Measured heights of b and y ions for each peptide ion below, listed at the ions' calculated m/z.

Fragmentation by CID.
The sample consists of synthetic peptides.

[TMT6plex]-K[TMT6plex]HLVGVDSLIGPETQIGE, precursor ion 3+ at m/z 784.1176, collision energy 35
mz: 318.166, RelativeIntensity: 2, annotation: y3
mz: 446.225, RelativeIntensity: 1, annotation: y4
mz: 468.823, RelativeIntensity: 2, annotation: b4++
mz: 547.272, RelativeIntensity: 3, annotation: y5
mz: 604.382, RelativeIntensity: 7, annotation: b7++
mz: 647.898, RelativeIntensity: 3, annotation: b8++
mz: 704.440, RelativeIntensity: 18, annotation: b9++
mz: 760.982, RelativeIntensity: 100, annotation: b10++
mz: 773.368, RelativeIntensity: 2, annotation: y7
mz: 789.493, RelativeIntensity: 16, annotation: b11++
mz: 830.389, RelativeIntensity: 16, annotation: y8
mz: 837.571, RelativeIntensity: 1, annotation: b3
mz: 902.540, RelativeIntensity: 18, annotation: b13++
mz: 943.473, RelativeIntensity: 6, annotation: y9
mz: 953.064, RelativeIntensity: 11, annotation: b14++
mz: 1017.093, RelativeIntensity: 50, annotation: b15++
mz: 1073.635, RelativeIntensity: 3, annotation: b16++
mz: 1102.146, RelativeIntensity: 2, annotation: b17++

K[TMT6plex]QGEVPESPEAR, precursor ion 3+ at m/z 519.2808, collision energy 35
mz: 246.156, RelativeIntensity: 2, annotation: y2
mz: 272.176, RelativeIntensity: 2, annotation: b3++
mz: 336.698, RelativeIntensity: 8, annotation: b4++
mz: 386.232, RelativeIntensity: 66, annotation: b5++
mz: 393.193, RelativeIntensity: 100, annotation: y7++
mz: 434.758, RelativeIntensity: 5, annotation: b6++
mz: 442.727, RelativeIntensity: 12, annotation: y8++
mz: 472.251, RelativeIntensity: 5, annotation: y4
mz: 486.324, RelativeIntensity: 14, annotation: b2
mz: 499.279, RelativeIntensity: 6, annotation: b7++
mz: 507.249, RelativeIntensity: 4, annotation: y9++
mz: 543.345, RelativeIntensity: 9, annotation: b3
mz: 559.283, RelativeIntensity: 5, annotation: y5
mz: 655.843, RelativeIntensity: 1, annotation: b10++
mz: 672.388, RelativeIntensity: 14, annotation: b4
mz: 688.326, RelativeIntensity: 2, annotation: y6
mz: 691.362, RelativeIntensity: 1, annotation: b11++
mz: 771.456, RelativeIntensity: 52, annotation: b5
mz: 785.379, RelativeIntensity: 77, annotation: y7
mz: 884.447, RelativeIntensity: 3, annotation: y8

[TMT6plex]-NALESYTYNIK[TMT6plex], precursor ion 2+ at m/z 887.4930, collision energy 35
mz: 344.213, RelativeIntensity: 35, annotation: b1
mz: 376.276, RelativeIntensity: 67, annotation: y1
mz: 415.250, RelativeIntensity: 47, annotation: b2
mz: 489.360, RelativeIntensity: 28, annotation: y2
mz: 515.792, RelativeIntensity: 1, annotation: y6++
mz: 528.334, RelativeIntensity: 57, annotation: b3
mz: 559.308, RelativeIntensity: 2, annotation: y7++
mz: 603.403, RelativeIntensity: 46, annotation: y3
mz: 657.377, RelativeIntensity: 100, annotation: b4
mz: 715.890, RelativeIntensity: 4, annotation: y10++
mz: 744.409, RelativeIntensity: 48, annotation: b5
mz: 766.466, RelativeIntensity: 30, annotation: y4
mz: 867.514, RelativeIntensity: 52, annotation: y5
mz: 907.472, RelativeIntensity: 23, annotation: b6
mz: 1008.520, RelativeIntensity: 24, annotation: b7
mz: 1030.577, RelativeIntensity: 35, annotation: y6
mz: 1117.609, RelativeIntensity: 86, annotation: y7
mz: 1171.583, RelativeIntensity: 10, annotation: b8
mz: 1246.652, RelativeIntensity: 51, annotation: y8
mz: 1285.626, RelativeIntensity: 32, annotation: b9
mz: 1359.736, RelativeIntensity: 35, annotation: y9
mz: 1398.710, RelativeIntensity: 36, annotation: b10
mz: 1430.773, RelativeIntensity: 25, annotation: y10

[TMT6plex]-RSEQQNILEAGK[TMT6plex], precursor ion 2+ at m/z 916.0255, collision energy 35
mz: 376.276, RelativeIntensity: 20, annotation: y1
mz: 386.271, RelativeIntensity: 13, annotation: b1
mz: 430.276, RelativeIntensity: 1, annotation: y6++
mz: 433.297, RelativeIntensity: 39, annotation: y2
mz: 473.303, RelativeIntensity: 8, annotation: b2
mz: 486.757, RelativeIntensity: 8, annotation: b6++
mz: 487.298, RelativeIntensity: 3, annotation: y7++
mz: 504.334, RelativeIntensity: 100, annotation: y3
mz: 543.299, RelativeIntensity: 7, annotation: b7++
mz: 599.841, RelativeIntensity: 6, annotation: b8++
mz: 602.346, RelativeIntensity: 32, annotation: b3
mz: 615.356, RelativeIntensity: 12, annotation: y9++
mz: 633.377, RelativeIntensity: 45, annotation: y4
mz: 664.362, RelativeIntensity: 12, annotation: b9++
mz: 699.881, RelativeIntensity: 8, annotation: b10++
mz: 728.391, RelativeIntensity: 7, annotation: b11++
mz: 730.405, RelativeIntensity: 12, annotation: b4
mz: 746.461, RelativeIntensity: 58, annotation: y5
mz: 858.463, RelativeIntensity: 16, annotation: b5
mz: 859.545, RelativeIntensity: 28, annotation: y6
mz: 972.506, RelativeIntensity: 25, annotation: b6
mz: 973.588, RelativeIntensity: 32, annotation: y7
mz: 1085.590, RelativeIntensity: 28, annotation: b7
mz: 1101.646, RelativeIntensity: 10, annotation: y8
mz: 1198.674, RelativeIntensity: 34, annotation: b8
mz: 1229.705, RelativeIntensity: 34, annotation: y9
mz: 1327.717, RelativeIntensity: 90, annotation: b9
mz: 1358.748, RelativeIntensity: 7, annotation: y10
mz: 1398.754, RelativeIntensity: 24, annotation: b10
mz: 1445.780, RelativeIntensity: 22, annotation: y11
mz: 1455.775, RelativeIntensity: 17, annotation: b11

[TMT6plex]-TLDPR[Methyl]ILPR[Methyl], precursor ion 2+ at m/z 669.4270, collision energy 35
mz: 286.187, RelativeIntensity: 1, annotation: y2
mz: 331.218, RelativeIntensity: 1, annotation: b1
mz: 390.266, RelativeIntensity: 72, annotation: y6++
mz: 399.271, RelativeIntensity: 1, annotation: y3
mz: 444.302, RelativeIntensity: 2, annotation: b2
mz: 512.355, RelativeIntensity: 4, annotation: y4
mz: 559.329, RelativeIntensity: 100, annotation: b3
mz: 779.525, RelativeIntensity: 74, annotation: y6
mz: 894.552, RelativeIntensity: 1, annotation: y7
mz: 1052.667, RelativeIntensity: 1, annotation: b7

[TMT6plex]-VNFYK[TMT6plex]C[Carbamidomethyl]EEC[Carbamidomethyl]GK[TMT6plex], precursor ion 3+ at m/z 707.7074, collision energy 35
mz: 329.239, RelativeIntensity: 15, annotation: b1
mz: 376.276, RelativeIntensity: 7, annotation: y1
mz: 433.297, RelativeIntensity: 20, annotation: y2
mz: 443.282, RelativeIntensity: 11, annotation: b2
mz: 555.839, RelativeIntensity: 26, annotation: b5++
mz: 590.350, RelativeIntensity: 20, annotation: b3
mz: 593.328, RelativeIntensity: 33, annotation: y3
mz: 635.855, RelativeIntensity: 20, annotation: b6++
mz: 684.854, RelativeIntensity: 24, annotation: y7++
mz: 700.376, RelativeIntensity: 14, annotation: b7++
mz: 722.370, RelativeIntensity: 26, annotation: y4
mz: 753.413, RelativeIntensity: 8, annotation: b4
mz: 764.897, RelativeIntensity: 56, annotation: b8++
mz: 766.386, RelativeIntensity: 27, annotation: y8++
mz: 839.920, RelativeIntensity: 30, annotation: y9++
mz: 844.912, RelativeIntensity: 20, annotation: b9++
mz: 851.413, RelativeIntensity: 11, annotation: y5
mz: 873.423, RelativeIntensity: 9, annotation: b10++
mz: 896.942, RelativeIntensity: 100, annotation: y10++
mz: 1011.444, RelativeIntensity: 17, annotation: y6
mz: 1110.671, RelativeIntensity: 1, annotation: b5
mz: 1368.702, RelativeIntensity: 2, annotation: y7
mz: 1528.787, RelativeIntensity: 3, annotation: b8
mz: 1531.765, RelativeIntensity: 2, annotation: y8

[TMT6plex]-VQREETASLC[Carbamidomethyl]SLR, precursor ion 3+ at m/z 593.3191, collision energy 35
mz: 175.119, RelativeIntensity: 11, annotation: y1
mz: 188.121, RelativeIntensity: 2, annotation: y3++
mz: 268.136, RelativeIntensity: 2, annotation: y4++
mz: 288.203, RelativeIntensity: 4, annotation: y2
mz: 307.203, RelativeIntensity: 22, annotation: b3++
mz: 324.679, RelativeIntensity: 4, annotation: y5++
mz: 329.239, RelativeIntensity: 17, annotation: b1
mz: 371.724, RelativeIntensity: 24, annotation: b4++
mz: 375.235, RelativeIntensity: 15, annotation: y3
mz: 436.245, RelativeIntensity: 85, annotation: b5++
mz: 457.297, RelativeIntensity: 24, annotation: b2
mz: 486.769, RelativeIntensity: 17, annotation: b6++
mz: 518.758, RelativeIntensity: 7, annotation: y9++
mz: 522.288, RelativeIntensity: 30, annotation: b7++
mz: 535.266, RelativeIntensity: 43, annotation: y4
mz: 565.804, RelativeIntensity: 35, annotation: b8++
mz: 583.280, RelativeIntensity: 20, annotation: y10++
mz: 613.398, RelativeIntensity: 9, annotation: b3
mz: 622.346, RelativeIntensity: 33, annotation: b9++
mz: 648.350, RelativeIntensity: 31, annotation: y5
mz: 661.330, RelativeIntensity: 7, annotation: y11++
mz: 702.361, RelativeIntensity: 59, annotation: b10++
mz: 725.359, RelativeIntensity: 31, annotation: y12++
mz: 735.382, RelativeIntensity: 56, annotation: y6
mz: 742.441, RelativeIntensity: 6, annotation: b4
mz: 745.877, RelativeIntensity: 100, annotation: b11++
mz: 802.419, RelativeIntensity: 48, annotation: b12++
mz: 806.419, RelativeIntensity: 31, annotation: y7
mz: 871.484, RelativeIntensity: 2, annotation: b5
mz: 907.467, RelativeIntensity: 44, annotation: y8
mz: 1036.509, RelativeIntensity: 13, annotation: y9
mz: 1165.552, RelativeIntensity: 7, annotation: y10

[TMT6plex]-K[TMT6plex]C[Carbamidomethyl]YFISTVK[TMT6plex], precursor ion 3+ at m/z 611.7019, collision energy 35
mz: 294.218, RelativeIntensity: 2, annotation: b1++
mz: 374.233, RelativeIntensity: 9, annotation: b2++
mz: 376.276, RelativeIntensity: 32, annotation: y1
mz: 455.765, RelativeIntensity: 36, annotation: b3++
mz: 475.344, RelativeIntensity: 22, annotation: y2
mz: 529.299, RelativeIntensity: 73, annotation: b4++
mz: 543.823, RelativeIntensity: 2, annotation: y7++
mz: 576.392, RelativeIntensity: 22, annotation: y3
mz: 585.841, RelativeIntensity: 100, annotation: b5++
mz: 587.428, RelativeIntensity: 3, annotation: b1
mz: 629.357, RelativeIntensity: 33, annotation: b6++
mz: 663.424, RelativeIntensity: 70, annotation: y4
mz: 679.881, RelativeIntensity: 15, annotation: b7++
mz: 729.415, RelativeIntensity: 17, annotation: b8++
mz: 747.459, RelativeIntensity: 3, annotation: b2
mz: 776.508, RelativeIntensity: 27, annotation: y5
mz: 910.522, RelativeIntensity: 1, annotation: b3
mz: 923.576, RelativeIntensity: 10, annotation: y6
mz: 1057.590, RelativeIntensity: 3, annotation: b4
mz: 1086.640, RelativeIntensity: 4, annotation: y7
mz: 1170.675, RelativeIntensity: 1, annotation: b5
mz: 1246.670, RelativeIntensity: 3, annotation: y8

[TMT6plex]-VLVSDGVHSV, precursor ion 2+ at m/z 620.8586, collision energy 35
mz: 329.239, RelativeIntensity: 5, annotation: b1
mz: 342.177, RelativeIntensity: 21, annotation: y3
mz: 441.246, RelativeIntensity: 2, annotation: y4
mz: 442.323, RelativeIntensity: 5, annotation: b2
mz: 498.267, RelativeIntensity: 30, annotation: y5
mz: 518.803, RelativeIntensity: 76, annotation: b8++
mz: 541.391, RelativeIntensity: 10, annotation: b3
mz: 562.319, RelativeIntensity: 53, annotation: b9++
mz: 628.423, RelativeIntensity: 3, annotation: b4
mz: 700.326, RelativeIntensity: 3, annotation: y7
mz: 743.450, RelativeIntensity: 65, annotation: b5
mz: 799.394, RelativeIntensity: 2, annotation: y8
mz: 800.472, RelativeIntensity: 18, annotation: b6
mz: 899.540, RelativeIntensity: 100, annotation: b7
mz: 912.479, RelativeIntensity: 4, annotation: y9
mz: 1036.599, RelativeIntensity: 2, annotation: b8